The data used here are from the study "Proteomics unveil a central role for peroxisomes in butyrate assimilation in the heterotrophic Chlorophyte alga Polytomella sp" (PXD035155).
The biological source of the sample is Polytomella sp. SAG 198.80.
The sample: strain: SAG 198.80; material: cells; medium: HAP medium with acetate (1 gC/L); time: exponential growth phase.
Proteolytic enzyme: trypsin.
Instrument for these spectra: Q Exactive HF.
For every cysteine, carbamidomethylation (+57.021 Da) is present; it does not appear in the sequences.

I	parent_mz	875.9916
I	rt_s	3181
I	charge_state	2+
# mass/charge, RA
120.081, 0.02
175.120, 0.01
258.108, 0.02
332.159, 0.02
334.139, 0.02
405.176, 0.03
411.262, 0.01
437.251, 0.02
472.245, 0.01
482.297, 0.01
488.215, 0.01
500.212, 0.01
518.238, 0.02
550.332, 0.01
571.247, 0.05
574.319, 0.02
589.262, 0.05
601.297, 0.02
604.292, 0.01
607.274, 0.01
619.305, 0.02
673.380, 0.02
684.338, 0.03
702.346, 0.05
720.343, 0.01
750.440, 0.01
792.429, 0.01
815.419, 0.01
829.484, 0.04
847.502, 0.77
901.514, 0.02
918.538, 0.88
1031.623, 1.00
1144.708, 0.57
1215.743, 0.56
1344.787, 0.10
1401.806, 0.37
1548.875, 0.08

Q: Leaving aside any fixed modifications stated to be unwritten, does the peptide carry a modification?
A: No modifications to list.

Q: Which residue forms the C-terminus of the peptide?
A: Arginine [R].

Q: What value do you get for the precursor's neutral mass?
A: In daltons, 1749.969, from (m/z − 1.00728) × 2.

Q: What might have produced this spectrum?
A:
1. TTFGEALLAPTVIYVR	99%

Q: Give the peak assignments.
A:
* 1031.623 = y9+
* 918.538 = y8+
* 847.502 = y7+
* 1144.708 = y10+
* 1215.743 = y11+
* 1401.806 = y13+
* 1344.787 = y12+
* 1548.875 = y14+
* 589.262 = b6-H2O+
* 702.346 = b7-H2O+
* 829.484 = y7-H2O+
* 405.176 = int(FGEA)
* 334.139 = int(FGE)
* 120.081 = F immonium
* 332.159 = b3-H2O+
* 901.514 = y8-NH3+
* 437.251 = y3+
* 258.108 = int(GEA)
* 574.319 = int(PTVIY)
* 175.120 = y1+
* 607.274 = b6+
* 411.262 = int(PTVI)
* 550.332 = y4+